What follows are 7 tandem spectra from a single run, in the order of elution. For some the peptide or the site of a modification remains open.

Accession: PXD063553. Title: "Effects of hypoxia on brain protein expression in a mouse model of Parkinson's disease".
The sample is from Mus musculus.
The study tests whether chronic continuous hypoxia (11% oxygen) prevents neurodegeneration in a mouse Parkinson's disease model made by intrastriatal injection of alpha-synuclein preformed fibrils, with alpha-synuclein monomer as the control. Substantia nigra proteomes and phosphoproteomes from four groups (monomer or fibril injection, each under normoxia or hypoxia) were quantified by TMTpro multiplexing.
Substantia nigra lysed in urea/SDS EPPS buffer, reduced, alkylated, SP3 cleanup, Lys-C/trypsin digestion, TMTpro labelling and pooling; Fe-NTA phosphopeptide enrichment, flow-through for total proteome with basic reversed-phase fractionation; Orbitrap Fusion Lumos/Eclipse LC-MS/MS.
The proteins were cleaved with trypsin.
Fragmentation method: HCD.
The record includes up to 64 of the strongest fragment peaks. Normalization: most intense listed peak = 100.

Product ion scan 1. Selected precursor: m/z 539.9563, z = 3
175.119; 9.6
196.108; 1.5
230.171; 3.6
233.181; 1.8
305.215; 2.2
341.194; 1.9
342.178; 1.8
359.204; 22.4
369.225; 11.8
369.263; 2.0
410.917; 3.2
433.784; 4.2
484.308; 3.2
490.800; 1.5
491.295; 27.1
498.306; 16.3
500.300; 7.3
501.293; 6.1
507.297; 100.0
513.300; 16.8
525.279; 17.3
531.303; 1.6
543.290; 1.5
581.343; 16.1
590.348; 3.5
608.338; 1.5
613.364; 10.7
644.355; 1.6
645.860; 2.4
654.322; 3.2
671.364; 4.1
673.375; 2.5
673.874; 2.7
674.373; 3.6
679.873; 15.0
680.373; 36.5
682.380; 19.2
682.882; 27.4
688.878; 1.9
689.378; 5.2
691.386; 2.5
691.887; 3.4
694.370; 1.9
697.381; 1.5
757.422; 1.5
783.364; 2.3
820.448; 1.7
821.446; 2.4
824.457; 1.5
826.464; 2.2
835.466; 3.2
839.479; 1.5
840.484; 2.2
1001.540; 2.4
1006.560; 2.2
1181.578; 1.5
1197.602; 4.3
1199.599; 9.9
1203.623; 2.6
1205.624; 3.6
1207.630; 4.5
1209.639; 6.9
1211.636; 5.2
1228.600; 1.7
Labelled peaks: 175.12 is y1+; 359.20 is y3+; 369.26 is b1++; 433.78 is b2++; 498.31 is b3++; 341.19 is y3-H2O+; 342.18 is y3-NH3+; 525.28 is y5-H3PO4+; 654.32 is y6-H3PO4+; 783.36 is y7-H3PO4+; 581.34 is b5-H3PO4++; 507.30 is p-H3PO4+++; 305.22 is cleaved tag
Rank 1: [TMTpro]-K[TMTpro]EEPS[Phospho]PSR (confidence 98%)
PTMs: a TMTpro tag on the N-terminus, a TMTpro tag on K1 and phosphorylation on S5
Explained intensity: 40%
Source protein: Adenylyl cyclase-associated protein 2 (Cap2, Q9CYT6)
Organism: Mus musculus
Neutral mass: 1616.847 Da

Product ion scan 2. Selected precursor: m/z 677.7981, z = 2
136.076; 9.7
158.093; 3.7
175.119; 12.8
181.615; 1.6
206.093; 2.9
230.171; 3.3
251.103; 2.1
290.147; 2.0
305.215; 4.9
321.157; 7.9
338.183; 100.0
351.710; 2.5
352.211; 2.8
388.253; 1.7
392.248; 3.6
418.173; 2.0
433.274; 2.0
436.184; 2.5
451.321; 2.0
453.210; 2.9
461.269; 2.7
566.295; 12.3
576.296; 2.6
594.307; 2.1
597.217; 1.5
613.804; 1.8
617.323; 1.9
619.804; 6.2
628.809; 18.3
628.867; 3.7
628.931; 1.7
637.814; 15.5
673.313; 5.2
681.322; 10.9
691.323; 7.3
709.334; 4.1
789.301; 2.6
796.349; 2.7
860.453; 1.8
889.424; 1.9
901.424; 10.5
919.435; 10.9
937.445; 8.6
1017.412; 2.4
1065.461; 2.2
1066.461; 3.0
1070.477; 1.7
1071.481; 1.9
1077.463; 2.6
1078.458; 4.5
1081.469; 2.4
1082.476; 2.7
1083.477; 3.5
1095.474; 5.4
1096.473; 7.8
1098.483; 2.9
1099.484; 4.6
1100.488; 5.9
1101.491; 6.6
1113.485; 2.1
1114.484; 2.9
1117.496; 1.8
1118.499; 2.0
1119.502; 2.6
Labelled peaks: 175.12 is y1+; 338.18 is y2+; 453.21 is y3+; 566.30 is y4+; 681.32 is y5+; 796.35 is y6+; 392.25 is b1+; 789.30 is b4+; 1017.41 is b6+; 158.09 is y1-NH3+; 321.16 is y2-NH3+; 436.18 is y3-NH3+; 461.27 is b2-H3PO4+; 576.30 is b3-H3PO4+; 691.32 is b4-H3PO4+; 919.44 is b6-H3PO4+; 628.81 is p-H3PO4++; 136.08 is Imm-Y; 305.22 is cleaved tag
Rank 1: [TMTpro]-SS[Phospho]DDIDYR (confidence 95%)
PTMs: a TMTpro tag on the N-terminus and phosphorylation on S2
Explained intensity: 58%
Source protein: DmX-like protein 2 (Dmxl2, Q8BPN8)
Organism: Mus musculus
Neutral mass: 1353.582 Da

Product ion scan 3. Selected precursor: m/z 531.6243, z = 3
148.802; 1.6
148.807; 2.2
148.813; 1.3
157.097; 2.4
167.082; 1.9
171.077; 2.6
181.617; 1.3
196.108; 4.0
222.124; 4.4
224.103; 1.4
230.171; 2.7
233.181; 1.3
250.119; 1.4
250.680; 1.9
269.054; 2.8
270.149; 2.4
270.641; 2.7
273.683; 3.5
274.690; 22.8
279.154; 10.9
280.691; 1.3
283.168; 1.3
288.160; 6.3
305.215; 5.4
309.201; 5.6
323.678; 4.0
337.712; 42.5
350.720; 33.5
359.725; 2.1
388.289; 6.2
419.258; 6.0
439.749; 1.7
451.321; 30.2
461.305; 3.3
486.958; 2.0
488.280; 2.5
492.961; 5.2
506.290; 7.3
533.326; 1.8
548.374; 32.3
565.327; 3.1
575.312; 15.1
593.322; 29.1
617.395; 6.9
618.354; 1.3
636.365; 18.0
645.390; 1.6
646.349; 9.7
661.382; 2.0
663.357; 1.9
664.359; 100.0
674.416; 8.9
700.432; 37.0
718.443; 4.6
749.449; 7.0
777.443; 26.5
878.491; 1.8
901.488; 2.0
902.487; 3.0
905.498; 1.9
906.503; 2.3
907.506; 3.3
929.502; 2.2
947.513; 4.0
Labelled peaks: 451.32 is y1+; 548.37 is y2+; 274.69 is y2++; 929.50 is y5+; 419.26 is b1+; 506.29 is b2+; 593.32 is b3+; 664.36 is b4+; 777.44 is b5+; 878.49 is b6+; 617.40 is y3-H3PO4+; 309.20 is y3-H3PO4++; 718.44 is y4-H3PO4+; 359.73 is y4-H3PO4++; 488.28 is b2-H2O+; 575.31 is b3-H2O+; 646.35 is b4-H2O+; 947.51 is b7-H3PO4+; 565.33 is a3+; 636.37 is a4+; 749.45 is a5+; 269.05 is internal TS[Phospho]; 305.22 is cleaved tag
Rank 1: [TMTpro]-NSSAITS[Phospho]PK[TMTpro] (confidence 99%)
PTMs: a TMTpro tag on the N-terminus, phosphorylation on S7 and a TMTpro tag on K9
Explained intensity: 61%
Source protein: Calcium/calmodulin-dependent protein kinase type II subunit beta (Camk2b, P28652)
Organism: Mus musculus
Neutral mass: 1591.851 Da

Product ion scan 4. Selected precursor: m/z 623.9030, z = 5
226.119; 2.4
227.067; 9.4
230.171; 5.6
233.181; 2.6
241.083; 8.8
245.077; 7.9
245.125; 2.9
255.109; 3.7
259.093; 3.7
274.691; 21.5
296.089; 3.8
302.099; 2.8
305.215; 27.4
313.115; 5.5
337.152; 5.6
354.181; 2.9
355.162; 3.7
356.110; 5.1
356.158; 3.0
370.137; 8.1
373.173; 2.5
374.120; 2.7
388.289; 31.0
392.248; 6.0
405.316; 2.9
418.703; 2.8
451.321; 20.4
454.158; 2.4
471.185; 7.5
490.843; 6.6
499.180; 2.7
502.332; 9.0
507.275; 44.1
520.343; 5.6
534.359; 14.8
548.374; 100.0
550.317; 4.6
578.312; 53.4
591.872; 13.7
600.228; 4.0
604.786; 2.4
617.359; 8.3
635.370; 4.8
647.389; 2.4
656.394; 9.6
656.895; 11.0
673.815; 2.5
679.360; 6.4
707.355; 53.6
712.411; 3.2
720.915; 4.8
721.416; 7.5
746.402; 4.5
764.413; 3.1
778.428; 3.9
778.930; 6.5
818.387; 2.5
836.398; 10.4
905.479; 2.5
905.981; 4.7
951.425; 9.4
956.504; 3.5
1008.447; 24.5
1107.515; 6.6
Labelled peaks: 451.32 is y1+; 548.37 is y2+; 274.69 is y2++; 490.84 is y3++; 534.36 is y4++; 591.87 is y5++; 656.39 is y6++; 720.92 is y7++; 778.43 is y8++; 392.25 is b1+; 507.28 is b2+; 578.31 is b3+; 707.36 is b4+; 836.40 is b5+; 951.43 is b6+; 1008.45 is b7+; 1107.52 is b8+; 647.39 is y6-H2O++; 905.48 is y11-H3PO4++; 818.39 is b5-H2O+; 550.32 is a3+; 679.36 is a4+; 227.07 is internal ED-H2O; 241.08 is internal EE-H2O; 245.08 is internal ED; 259.09 is internal EE; 302.10 is internal EDG; 356.11 is internal EED-H2O; 373.17 is internal DGVT; 374.12 is internal EED; 502.33 is internal SK[TMTpro]-H2O; 520.34 is internal SK[TMTpro]; 617.36 is internal DSK[TMTpro]-H2O; 635.37 is internal DSK[TMTpro]; 764.41 is internal EDSK[TMTpro]; 305.22 is cleaved tag; 656.90 is y6++ isotope; 721.42 is y7++ isotope; 778.93 is y8++ isotope; 905.98 is y11-H3PO4++ isotope
Rank 1: [TMTpro]-SDAEEDGVTGS[Phospho]QDEEDSK[TMTpro]PK[TMTpro] (confidence 98%)
PTMs: a TMTpro tag on the N-terminus, phosphorylation on S11, a TMTpro tag on K18 and a TMTpro tag on K20
Explained intensity: 82%
Source protein: Calnexin (Canx, P35564)
Organism: Mus musculus
Neutral mass: 3114.479 Da

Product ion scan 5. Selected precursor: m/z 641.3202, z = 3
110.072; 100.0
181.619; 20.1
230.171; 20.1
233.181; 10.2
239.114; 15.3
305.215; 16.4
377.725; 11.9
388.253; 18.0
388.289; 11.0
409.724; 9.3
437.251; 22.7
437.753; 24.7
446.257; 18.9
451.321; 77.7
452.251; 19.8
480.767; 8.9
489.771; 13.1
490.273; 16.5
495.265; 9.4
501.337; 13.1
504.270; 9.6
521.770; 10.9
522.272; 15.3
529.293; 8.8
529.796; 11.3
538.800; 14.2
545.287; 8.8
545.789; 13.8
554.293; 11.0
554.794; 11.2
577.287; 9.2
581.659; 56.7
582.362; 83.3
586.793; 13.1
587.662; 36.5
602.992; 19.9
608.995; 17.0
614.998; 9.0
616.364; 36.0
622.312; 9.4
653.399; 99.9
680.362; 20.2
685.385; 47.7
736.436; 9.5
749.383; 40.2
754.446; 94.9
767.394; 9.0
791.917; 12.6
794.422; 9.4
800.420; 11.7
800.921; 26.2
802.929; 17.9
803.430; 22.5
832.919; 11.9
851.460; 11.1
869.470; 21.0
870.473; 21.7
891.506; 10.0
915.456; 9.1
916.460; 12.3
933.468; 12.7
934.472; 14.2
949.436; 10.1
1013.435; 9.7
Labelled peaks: 451.32 is y1+; 582.36 is y2+; 653.40 is y3+; 754.45 is y4+; 377.73 is y4++; 891.51 is y5+; 446.26 is y5++; 452.25 is b1+; 680.36 is b3+; 767.39 is b4+; 736.44 is y4-H2O+; 437.25 is y5-H2O++; 480.77 is y6-H3PO4++; 529.29 is y7-H3PO4++; 501.34 is b2-CH4SO+; 616.36 is b3-CH4SO+; 749.38 is b4-H2O+; 933.47 is b6-H3PO4+; 1013.44 is b6-H2O+; 239.11 is internal HT; 110.07 is Imm-H; 305.22 is cleaved tag; 437.75 is y5-H2O++ isotope; 529.80 is y7-H3PO4++ isotope; 934.47 is b6-H3PO4+ isotope
Rank 1: [TMTpro]-M[Oxidation]LDSPS[Phospho]HTAMK[TMTpro] (confidence 75%); else [TMTpro]-M[Oxidation]LDS[Phospho]PSHTAMK[TMTpro] (confidence 20%)
The site of the modification is ambiguous.
Source protein: HEAT repeat-containing protein 5B (Heatr5b, Q8C547)
Organism: Mus musculus
Neutral mass: 1920.939 Da

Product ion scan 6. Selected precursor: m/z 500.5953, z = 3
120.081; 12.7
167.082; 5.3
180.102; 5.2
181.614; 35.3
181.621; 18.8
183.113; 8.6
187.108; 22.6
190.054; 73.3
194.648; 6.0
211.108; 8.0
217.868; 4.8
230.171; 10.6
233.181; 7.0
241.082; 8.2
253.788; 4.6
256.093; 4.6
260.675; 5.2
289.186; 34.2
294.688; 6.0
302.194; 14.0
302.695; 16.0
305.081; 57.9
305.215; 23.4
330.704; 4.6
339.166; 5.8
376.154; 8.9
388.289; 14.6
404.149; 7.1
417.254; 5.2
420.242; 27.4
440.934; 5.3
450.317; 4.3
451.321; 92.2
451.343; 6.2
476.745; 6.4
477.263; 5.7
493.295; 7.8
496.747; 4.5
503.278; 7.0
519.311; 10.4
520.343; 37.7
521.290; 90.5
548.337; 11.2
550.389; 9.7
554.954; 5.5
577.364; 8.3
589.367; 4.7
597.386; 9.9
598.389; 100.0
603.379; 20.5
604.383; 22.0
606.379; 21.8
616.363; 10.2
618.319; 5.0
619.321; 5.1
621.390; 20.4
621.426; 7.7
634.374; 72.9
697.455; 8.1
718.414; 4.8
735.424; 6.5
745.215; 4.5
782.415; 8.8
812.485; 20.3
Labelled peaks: 451.32 is y1+; 618.32 is y2+; 420.24 is b1+; 521.29 is b2+; 634.37 is b3+; 520.34 is y2-H3PO4+; 260.68 is y2-H3PO4++; 621.39 is y3-H3PO4+; 503.28 is b2-H2O+; 616.36 is b3-H2O+; 493.30 is a2+; 606.38 is a3+; 305.22 is cleaved tag
Rank 1: [TMTpro]-DTLM[Oxidation]TS[Phospho]K[TMTpro] (confidence 99%)
PTMs: a TMTpro tag on the N-terminus, oxidation on M4, phosphorylation on S6 and a TMTpro tag on K7
Explained intensity: 37%
Source protein: Cadherin-12 (Cdh12, Q5RJH3)
Organism: Mus musculus
Neutral mass: 1498.764 Da

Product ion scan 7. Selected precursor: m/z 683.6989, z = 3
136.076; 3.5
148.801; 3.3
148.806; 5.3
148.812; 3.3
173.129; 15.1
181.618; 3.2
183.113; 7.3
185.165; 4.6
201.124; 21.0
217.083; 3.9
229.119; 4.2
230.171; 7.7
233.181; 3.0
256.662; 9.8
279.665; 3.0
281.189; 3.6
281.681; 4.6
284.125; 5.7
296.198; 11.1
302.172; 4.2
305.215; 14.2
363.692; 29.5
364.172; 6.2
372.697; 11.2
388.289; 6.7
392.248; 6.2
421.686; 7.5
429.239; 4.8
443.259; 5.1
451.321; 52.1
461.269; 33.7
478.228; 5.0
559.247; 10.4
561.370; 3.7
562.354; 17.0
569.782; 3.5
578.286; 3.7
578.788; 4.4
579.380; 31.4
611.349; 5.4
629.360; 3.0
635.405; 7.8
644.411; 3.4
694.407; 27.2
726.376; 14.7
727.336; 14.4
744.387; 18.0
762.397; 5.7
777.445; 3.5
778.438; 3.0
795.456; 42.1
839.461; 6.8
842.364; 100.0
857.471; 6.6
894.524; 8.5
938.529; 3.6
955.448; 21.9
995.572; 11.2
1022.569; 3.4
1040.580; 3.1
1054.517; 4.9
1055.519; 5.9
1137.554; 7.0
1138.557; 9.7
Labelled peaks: 451.32 is y1+; 579.38 is y2+; 694.41 is y3+; 795.46 is y4+; 894.52 is y5+; 995.57 is y6+; 392.25 is b1+; 559.25 is b2+; 727.34 is b4+; 842.36 is b5+; 955.45 is b6+; 1054.52 is b7+; 561.37 is y2-H2O+; 562.35 is y2-NH3+; 281.68 is y2-NH3++; 777.45 is y4-H2O+; 461.27 is b2-H3PO4+; 629.36 is b4-H3PO4+; 744.39 is b5-H3PO4+; 857.47 is b6-H3PO4+; 1137.55 is b8-H2O+; 173.13 is internal VT-CO; 183.11 is internal VT-H2O; 201.12 is internal VT; 217.08 is internal TD; 229.12 is internal DL; 284.13 is internal PAD; 302.17 is internal TVT; 429.24 is internal DLVT; 305.22 is cleaved tag; 1055.52 is b7+ isotope; 1138.56 is b8-H2O+ isotope
Rank 1: [TMTpro]-SS[Phospho]PADLVTVTDQK[TMTpro] (confidence 98%)
PTMs: a TMTpro tag on the N-terminus, phosphorylation on S2 and a TMTpro tag on K13
Explained intensity: 72%
Source protein: Inositol monophosphatase 1 (Impa1, O55023)
Organism: Mus musculus
Neutral mass: 2048.075 Da